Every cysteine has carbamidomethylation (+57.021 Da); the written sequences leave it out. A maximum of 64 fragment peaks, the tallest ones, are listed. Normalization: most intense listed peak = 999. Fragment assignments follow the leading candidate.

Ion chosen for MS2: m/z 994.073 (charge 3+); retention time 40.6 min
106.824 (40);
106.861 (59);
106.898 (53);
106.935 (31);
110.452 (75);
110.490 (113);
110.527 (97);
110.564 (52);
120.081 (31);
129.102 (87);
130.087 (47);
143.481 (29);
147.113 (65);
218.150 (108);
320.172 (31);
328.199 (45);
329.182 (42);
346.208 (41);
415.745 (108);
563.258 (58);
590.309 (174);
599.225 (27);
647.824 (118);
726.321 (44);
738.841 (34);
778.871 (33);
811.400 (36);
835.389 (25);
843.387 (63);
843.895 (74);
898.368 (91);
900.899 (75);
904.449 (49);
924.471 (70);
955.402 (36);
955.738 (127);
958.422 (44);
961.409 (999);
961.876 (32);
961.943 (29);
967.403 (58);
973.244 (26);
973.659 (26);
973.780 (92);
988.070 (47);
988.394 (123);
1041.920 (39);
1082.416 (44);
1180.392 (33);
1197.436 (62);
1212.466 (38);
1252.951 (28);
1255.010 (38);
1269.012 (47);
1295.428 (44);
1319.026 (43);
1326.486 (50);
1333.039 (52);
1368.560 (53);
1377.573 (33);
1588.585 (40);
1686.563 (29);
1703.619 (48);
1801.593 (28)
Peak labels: 147.113 y1, 218.150 y2, 346.208 y3, 415.745 y7(2+), 590.309 y10(2+), 647.824 y11(2+), 778.871 y13(2+), 843.387 y14(2+), 900.899 y15(2+), 958.422 y16(2+), 1041.920 y17(2+), 320.172 b2, 563.258 b5, 726.321 b6, 898.368 b8, 1180.392 b10, 1295.428 b11, 1686.563 b14, 1801.593 b15, 129.102 y1-H2O, 130.087 y1-NH3, 328.199 y3-H2O, 329.182 y3-NH3, 1082.416 b10-H3PO4, 1197.436 b11-H3PO4, 599.225 b11-H3PO4(2+), 1326.486 b12-H3PO4, 1588.585 b14-H3PO4, 1703.619 b15-H3PO4, 1212.466 b21-H3PO4(2+), 1252.951 b21-NH3(2+), 1269.012 b22-H3PO4(2+), 1333.039 b23-H3PO4(2+), 1368.560 b24-H3PO4(2+), 961.409 p-H3PO4(3+), 988.070 p-H2O(3+), 988.394 p-NH3(3+), 120.081 immonium F, 843.895 y14(2+) 13C
First choice: RYGGEYGDS[Phospho]DDEFDDSFDRQSIQAK (very high)
Modifications: phosphorylation on S9; Matched intensity: 71%; Bonds covered: 14 of 24; Protein: Condensin complex subunit dpy-26 (dpy-26, G5EGE9); Residues: 977-1001; Neutral mass: 2979.197 Da; Order not fixed by the main ion series: R1-Y2, G3-E5, G7-D8, F13-D14, S16-D18, R19-I22

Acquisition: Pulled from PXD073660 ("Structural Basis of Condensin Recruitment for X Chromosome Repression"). In terms of species, the sample is from Caenorhabditis elegans. The digestion used trypsin. Tandem mass spectra were obtained on Orbitrap Ascend.